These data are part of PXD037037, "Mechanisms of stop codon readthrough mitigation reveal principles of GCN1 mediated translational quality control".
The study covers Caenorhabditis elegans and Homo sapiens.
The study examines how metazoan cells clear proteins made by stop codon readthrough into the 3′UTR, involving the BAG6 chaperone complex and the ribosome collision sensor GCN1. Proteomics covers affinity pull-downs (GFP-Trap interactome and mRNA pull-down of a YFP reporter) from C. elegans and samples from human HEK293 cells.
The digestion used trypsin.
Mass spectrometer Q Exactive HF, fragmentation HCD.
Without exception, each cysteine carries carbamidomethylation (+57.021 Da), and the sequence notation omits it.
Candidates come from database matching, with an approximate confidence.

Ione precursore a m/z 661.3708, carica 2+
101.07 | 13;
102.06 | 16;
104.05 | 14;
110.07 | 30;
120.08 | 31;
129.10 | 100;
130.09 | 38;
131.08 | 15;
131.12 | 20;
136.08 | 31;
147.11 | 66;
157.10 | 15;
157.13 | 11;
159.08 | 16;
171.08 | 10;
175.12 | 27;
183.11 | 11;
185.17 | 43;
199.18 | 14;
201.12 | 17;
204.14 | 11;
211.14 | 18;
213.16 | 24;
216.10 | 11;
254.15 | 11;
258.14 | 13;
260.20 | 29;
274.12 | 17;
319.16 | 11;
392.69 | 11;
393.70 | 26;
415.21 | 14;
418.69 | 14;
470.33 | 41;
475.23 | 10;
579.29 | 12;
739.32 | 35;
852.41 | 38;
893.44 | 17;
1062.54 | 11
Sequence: LCAEHQIPLIK
Certainty: confident, 99%
Modified residues: only the fixed ones | Calculated mass: 1320.7224 Da | Precursor mass error: +3.5 ppm | Precursor neutral mass: 1320.727 Da | Cleavage: one end was not made by the enzyme
Assigned peaks:
101.07,imm. Q
102.06,imm. E
110.07,imm. H
129.10,y1-H2O
130.09,y1-NH3
147.11,y1
260.20,y2
274.12,b2
470.33,y4
475.23,b8++
739.32,b6
852.41,b7
1062.54,b9